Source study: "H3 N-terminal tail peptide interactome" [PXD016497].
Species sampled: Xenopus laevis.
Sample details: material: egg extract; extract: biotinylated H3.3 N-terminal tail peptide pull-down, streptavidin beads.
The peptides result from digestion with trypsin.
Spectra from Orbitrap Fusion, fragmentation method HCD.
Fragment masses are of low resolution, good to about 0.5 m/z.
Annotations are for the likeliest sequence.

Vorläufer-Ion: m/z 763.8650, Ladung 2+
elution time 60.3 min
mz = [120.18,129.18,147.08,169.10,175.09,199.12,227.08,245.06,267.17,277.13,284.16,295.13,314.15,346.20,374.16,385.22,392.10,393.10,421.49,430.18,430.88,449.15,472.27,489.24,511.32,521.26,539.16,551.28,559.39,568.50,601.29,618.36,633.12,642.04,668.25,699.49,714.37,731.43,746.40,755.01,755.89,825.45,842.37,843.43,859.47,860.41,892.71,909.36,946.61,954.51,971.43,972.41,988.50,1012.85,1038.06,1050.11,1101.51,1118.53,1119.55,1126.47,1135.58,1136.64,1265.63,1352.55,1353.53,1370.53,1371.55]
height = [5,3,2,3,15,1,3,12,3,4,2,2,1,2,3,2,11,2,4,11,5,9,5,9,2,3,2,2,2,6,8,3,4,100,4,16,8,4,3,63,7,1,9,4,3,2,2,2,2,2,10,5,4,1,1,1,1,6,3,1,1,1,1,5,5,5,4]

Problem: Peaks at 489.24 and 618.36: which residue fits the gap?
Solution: Taking the difference yields 129.12, in agreement with glutamate (E), residue mass 129.04.

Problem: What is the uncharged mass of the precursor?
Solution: In daltons, 1525.715, from (m/z − 1.00728) × 2.

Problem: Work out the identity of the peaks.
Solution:
imm(F)	120.18
y1	175.09
b2-H2O	227.08
b2	245.06
b3-H2O	374.16
b3	392.10
b3 13C	393.10
y7^2	430.18
y4-NH3	472.27
y4	489.24
b4-H2O	521.26
b4	539.16
y9^2	568.50
y5-NH3	601.29
y5	618.36
y10^2	642.04
b5	668.25
y11^2	699.49
y6-NH3	714.37
y6	731.43
precursor-H2O^2	755.01
y7-NH3	842.37
y7-NH3 13C	843.43
y7	859.47
y7 13C	860.41
b7	909.36
y8-NH3	971.43
y8-NH3 13C	972.41
y8	988.50
y9-NH3	1118.53
y9-NH3 13C	1119.55
b11	1352.55
b11 13C	1353.53

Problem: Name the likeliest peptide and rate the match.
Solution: EDFFEQLESARR [99%]

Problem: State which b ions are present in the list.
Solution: b2, b3, b4, b5, b7 and b11.

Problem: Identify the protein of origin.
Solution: Methylcrotonoyl-CoA carboxylase subunit alpha, mitochondrial (mccc1.S, Q6GMB7), residues 216 to 227; number of other genes with the same peptide: 1.

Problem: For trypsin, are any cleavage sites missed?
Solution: 1 altogether: after R11.

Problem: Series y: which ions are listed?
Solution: y1, y4, y5, y6, y7, y8, y9, y10 and y11.